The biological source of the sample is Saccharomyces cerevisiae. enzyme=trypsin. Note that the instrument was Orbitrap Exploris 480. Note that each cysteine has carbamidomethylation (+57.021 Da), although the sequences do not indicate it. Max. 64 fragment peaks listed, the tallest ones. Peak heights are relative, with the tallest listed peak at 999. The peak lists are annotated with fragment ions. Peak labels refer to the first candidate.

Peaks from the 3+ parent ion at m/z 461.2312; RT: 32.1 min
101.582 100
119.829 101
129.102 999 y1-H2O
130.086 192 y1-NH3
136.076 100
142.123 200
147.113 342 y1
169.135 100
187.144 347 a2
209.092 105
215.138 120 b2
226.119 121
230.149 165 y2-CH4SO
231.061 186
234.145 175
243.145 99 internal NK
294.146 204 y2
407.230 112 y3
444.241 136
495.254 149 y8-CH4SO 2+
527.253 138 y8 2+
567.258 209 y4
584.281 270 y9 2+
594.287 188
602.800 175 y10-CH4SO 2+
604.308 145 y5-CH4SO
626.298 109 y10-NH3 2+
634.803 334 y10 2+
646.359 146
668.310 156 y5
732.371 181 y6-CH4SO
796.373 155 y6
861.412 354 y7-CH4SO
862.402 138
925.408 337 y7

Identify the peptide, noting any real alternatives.
LTNKEQTCIM(+15.99)K, confident

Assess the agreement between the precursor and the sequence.
The error is -1.7 ppm, given a calculated m/z of 461.2320.

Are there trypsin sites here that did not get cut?
1, namely after K4.

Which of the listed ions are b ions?
b2.

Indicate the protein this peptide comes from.
Mitochondrial import inner membrane translocase subunit TIM9 (TIM9, O74700), residues 48 to 58.